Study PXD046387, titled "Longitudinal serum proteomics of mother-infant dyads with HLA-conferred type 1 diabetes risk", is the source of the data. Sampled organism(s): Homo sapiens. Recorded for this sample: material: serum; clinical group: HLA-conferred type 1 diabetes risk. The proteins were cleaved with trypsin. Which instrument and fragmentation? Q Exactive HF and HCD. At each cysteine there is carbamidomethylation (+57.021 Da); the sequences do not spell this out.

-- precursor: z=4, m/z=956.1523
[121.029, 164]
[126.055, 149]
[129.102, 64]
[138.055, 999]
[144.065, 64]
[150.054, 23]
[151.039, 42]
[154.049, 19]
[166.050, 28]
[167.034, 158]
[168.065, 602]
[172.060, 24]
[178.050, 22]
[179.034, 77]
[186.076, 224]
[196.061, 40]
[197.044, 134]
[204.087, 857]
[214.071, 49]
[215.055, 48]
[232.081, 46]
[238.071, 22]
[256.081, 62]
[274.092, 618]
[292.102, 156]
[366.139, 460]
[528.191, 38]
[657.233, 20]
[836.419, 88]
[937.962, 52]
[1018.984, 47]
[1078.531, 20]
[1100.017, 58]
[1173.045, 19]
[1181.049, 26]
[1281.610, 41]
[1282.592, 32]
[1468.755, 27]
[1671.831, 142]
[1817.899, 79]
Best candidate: no reliable match